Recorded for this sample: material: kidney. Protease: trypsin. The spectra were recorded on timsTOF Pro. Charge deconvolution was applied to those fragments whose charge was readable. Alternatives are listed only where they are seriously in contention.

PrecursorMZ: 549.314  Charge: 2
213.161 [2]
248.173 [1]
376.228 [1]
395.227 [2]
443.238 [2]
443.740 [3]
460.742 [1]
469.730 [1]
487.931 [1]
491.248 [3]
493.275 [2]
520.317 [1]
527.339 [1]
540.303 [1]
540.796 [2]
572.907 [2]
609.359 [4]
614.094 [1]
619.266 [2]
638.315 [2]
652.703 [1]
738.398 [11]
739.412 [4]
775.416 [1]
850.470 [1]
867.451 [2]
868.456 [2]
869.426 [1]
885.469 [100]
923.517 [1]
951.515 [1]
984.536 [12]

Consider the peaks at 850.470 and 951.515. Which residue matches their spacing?
Measured gap 101.045 versus residue mass 101.048: a match to threonine (T).

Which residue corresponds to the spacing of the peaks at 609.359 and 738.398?
They sit 129.039 apart, and that matches glutamate (E) (residue mass 129.043).

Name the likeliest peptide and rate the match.
LVFEK(+86.04)FTK - probable, 90%

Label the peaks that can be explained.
{"885.47": "y(6)", "984.54": "y(7)", "738.40": "y(5)", "609.36": "y(4)", "491.25": "FEK(+86.04) internal", "443.24": "y(6) 2+", "395.23": "y(3)", "540.80": "parent-NH3 2+", "867.45": "y(6)-H2O", "213.16": "b(2)", "638.32": "FEK(+86.04)F internal", "850.47": "b(6)", "951.52": "b(7)", "923.52": "a(7)", "540.30": "parent-H2O 2+"}